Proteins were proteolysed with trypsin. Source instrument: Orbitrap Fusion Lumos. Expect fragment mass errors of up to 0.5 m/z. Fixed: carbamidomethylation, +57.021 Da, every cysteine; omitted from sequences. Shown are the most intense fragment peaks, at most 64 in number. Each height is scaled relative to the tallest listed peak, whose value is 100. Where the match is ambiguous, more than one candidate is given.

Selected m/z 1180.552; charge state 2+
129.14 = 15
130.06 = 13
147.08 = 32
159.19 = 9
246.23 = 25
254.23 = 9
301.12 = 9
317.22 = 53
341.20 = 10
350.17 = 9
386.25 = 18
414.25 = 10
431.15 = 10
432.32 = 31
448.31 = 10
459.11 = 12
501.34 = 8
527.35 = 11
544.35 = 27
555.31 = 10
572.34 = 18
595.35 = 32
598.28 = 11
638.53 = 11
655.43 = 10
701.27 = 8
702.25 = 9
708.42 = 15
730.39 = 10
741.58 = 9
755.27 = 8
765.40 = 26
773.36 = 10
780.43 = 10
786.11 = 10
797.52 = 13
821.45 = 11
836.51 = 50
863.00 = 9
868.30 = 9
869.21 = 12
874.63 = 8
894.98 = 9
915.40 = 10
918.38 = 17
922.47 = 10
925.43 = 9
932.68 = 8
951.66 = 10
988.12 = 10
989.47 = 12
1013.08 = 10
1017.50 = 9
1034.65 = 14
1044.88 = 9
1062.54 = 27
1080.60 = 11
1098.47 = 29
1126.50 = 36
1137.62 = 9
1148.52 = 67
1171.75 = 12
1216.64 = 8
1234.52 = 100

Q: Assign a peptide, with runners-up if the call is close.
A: {"LSANWM(+15.99)AAAGHPGEDAGLYDAVK": "99%"}

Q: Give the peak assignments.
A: 147.08 [y1+] | 246.23 [y2+] | 317.22 [y3+] | 432.32 [y4+] | 595.35 [y5+] | 708.42 [y6+] | 765.40 [y7+] | 836.51 [y8+] | 1080.60 [y10+] | 1137.62 [y11+] | 1234.52 [y12+] | 786.11 [y16++] | 821.45 [y17++] | 894.98 [y18++] | 988.12 [y19++] | 386.25 [b4+] | 572.34 [b5+] | 989.47 [b10+] | 1126.50 [b11+] | 129.14 [y1-H2O+] | 414.25 [y4-H2O+] | 1062.54 [y10-H2O+] | 1216.64 [y12-H2O+] | 254.23 [b3-H2O+] | 555.31 [b5-NH3+] | 701.27 [b6-H2O+] | 702.25 [b6-NH3+] | 773.36 [b7-NH3+] | 915.40 [b9-NH3+] | 874.63 [b18-H2O++] | 544.35 [a5+] | 1171.75 [parent-H2O++] | 159.19 [immonium W]